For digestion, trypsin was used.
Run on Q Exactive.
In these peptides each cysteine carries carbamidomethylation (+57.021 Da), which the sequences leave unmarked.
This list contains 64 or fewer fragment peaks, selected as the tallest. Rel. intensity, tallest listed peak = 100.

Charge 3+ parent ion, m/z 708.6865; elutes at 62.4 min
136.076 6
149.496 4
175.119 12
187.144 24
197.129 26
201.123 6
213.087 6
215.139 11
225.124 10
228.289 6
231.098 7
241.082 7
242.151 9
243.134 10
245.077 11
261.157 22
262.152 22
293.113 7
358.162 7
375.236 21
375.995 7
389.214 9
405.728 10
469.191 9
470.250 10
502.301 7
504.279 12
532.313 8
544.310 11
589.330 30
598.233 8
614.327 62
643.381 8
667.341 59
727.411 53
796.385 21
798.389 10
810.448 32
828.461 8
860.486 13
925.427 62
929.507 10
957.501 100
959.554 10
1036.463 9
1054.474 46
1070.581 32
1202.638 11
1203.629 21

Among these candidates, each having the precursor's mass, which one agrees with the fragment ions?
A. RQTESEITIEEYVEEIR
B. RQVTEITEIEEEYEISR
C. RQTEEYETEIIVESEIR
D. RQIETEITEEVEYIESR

It's B: RQVTEITEIEEEYEISR.

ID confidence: 0.99
Assigned peaks: [(136.076, "immonium Y"), (175.119, "y1"), (187.144, "int. IT-CO"), (197.129, "int. IT-H2O"), (201.123, "int. VT"), (213.087, "int. TE-H2O"), (215.139, "int. IT"), (225.124, "int. EI-H2O"), (231.098, "int. TE"), (243.134, "int. EI"), (262.152, "y2"), (293.113, "int. EY"), (375.236, "y3"), (405.728, "b7-H2O++"), (470.250, "b8-H2O++"), (504.279, "y4"), (614.327, "b5"), (667.341, "y5"), (727.411, "b6"), (796.385, "y6"), (810.448, "b7-H2O"), (828.461, "b7"), (925.427, "y7"), (929.507, "a8"), (957.501, "b8"), (1036.463, "y8-H2O"), (1054.474, "y8"), (1070.581, "b9")]